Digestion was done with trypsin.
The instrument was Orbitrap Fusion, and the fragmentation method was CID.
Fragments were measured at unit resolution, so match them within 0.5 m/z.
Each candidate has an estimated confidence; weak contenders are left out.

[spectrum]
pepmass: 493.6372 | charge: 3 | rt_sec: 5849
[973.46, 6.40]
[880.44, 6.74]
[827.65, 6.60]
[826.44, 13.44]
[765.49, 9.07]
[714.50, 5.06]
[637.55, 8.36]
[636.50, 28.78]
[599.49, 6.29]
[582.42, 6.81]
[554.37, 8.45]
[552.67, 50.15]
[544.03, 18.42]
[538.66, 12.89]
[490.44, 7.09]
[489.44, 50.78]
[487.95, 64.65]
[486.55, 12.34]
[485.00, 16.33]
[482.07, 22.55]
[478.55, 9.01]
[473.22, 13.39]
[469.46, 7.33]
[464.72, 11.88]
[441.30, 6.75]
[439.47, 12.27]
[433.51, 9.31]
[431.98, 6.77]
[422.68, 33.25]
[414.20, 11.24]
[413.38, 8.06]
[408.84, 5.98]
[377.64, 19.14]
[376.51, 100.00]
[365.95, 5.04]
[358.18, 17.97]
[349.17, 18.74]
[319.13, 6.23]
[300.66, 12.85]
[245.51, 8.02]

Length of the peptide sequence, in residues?
A total of 8 residues.

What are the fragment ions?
[(245.51, "y2^2"), (358.18, "b4^2 or y1-H2O"), (376.51, "y1"), (377.64, "y1 M+1"), (413.38, "b5-H2O^2"), (422.68, "b5^2"), (431.98, "y5-H2O^2"), (469.46, "b2-NH3"), (487.95, "p-H2O^3"), (489.44, "y2"), (490.44, "y2 M+1"), (552.67, "b7^2"), (582.42, "b3-NH3"), (599.49, "b3"), (636.50, "y3"), (637.55, "y3 M+1"), (714.50, "b4"), (765.49, "y4"), (880.44, "y5")]

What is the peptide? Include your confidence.
* QK(tmt)IDEFLK(tmt), 0.99

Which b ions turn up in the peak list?
b3, b4, b5 and b7.

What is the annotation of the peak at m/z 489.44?
The ion y2 accounts for m/z 489.44: the last 2 residues (LK), charge 1+.

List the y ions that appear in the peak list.
y1, y2, y3, y4 and y5.